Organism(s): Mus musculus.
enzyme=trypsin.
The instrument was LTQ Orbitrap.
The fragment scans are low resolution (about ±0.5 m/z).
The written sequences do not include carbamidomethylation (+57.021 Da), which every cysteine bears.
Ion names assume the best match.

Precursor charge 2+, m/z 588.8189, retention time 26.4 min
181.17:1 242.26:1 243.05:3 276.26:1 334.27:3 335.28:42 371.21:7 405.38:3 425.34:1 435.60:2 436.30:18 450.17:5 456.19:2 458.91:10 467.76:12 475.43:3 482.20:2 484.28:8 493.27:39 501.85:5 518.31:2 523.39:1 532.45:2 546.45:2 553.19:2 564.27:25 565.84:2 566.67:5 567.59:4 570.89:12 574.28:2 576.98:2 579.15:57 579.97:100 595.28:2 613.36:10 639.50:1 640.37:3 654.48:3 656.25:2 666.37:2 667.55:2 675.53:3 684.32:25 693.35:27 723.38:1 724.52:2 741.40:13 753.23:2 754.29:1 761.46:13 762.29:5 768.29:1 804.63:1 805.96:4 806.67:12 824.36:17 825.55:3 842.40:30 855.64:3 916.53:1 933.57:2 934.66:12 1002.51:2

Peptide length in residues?
It contains 11 residues.

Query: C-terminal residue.
Arginine, symbol R.

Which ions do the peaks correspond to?
y1 181.17
y3 335.28
y4 436.30
y5 493.27
y6 564.27
y7 693.35
y9 934.66
y9(2+) 467.76
b2 243.05
b3 371.21
b4 484.28
b5 613.36
b6 684.32
b7 741.40
b8 842.40
y5-18 475.43
y6-18 546.45
y9-18(2+) 458.91
b6-18 666.37
b8-18 824.36
precursor-18(2+) 579.97

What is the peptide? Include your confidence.
IEQIEAGTPGR(+6.02) [99%]